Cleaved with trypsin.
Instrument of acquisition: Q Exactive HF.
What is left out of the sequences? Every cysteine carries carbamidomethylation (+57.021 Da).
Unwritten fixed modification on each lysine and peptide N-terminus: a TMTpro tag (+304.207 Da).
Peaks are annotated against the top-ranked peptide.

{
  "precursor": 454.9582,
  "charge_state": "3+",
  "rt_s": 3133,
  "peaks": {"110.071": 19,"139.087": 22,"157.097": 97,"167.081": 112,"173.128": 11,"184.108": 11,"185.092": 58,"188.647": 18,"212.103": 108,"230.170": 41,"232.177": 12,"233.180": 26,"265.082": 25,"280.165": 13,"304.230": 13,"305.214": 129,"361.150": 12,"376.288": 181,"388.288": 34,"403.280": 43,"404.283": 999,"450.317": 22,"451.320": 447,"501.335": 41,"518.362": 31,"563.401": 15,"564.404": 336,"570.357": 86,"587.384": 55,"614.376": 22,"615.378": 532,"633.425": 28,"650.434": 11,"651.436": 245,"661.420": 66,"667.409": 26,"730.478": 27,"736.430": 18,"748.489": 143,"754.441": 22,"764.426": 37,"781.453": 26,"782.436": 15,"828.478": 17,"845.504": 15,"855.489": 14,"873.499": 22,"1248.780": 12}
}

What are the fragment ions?
157.097 int PS-28, 167.081 int PS-18, 184.108 int PN-28, 185.092 int PS, 212.103 int PN, 305.214 intact tag, 376.288 a_1, 404.283 b_1, 451.320 y_1, 501.335 b_2, 564.404 y_2, 587.384 a_3, 615.378 b_3, 633.425 y_3-18, 651.436 y_3, 730.478 y_4-18, 748.489 y_4, 781.453 b_5-18, 782.436 b_5-17, 845.504 y_5-17

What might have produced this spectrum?
VPNPSLK
Certainty: firm, 99%

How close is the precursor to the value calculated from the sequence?
Calculated m/z: 454.9582; error: 0.0 ppm.

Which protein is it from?
Mapk-regulated corepressor-interacting protein 1 (Mcrip1, B0BN72), residues 70 to 76; number of other genes with the same peptide: 1.

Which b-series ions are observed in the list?
b1, b2 and b3.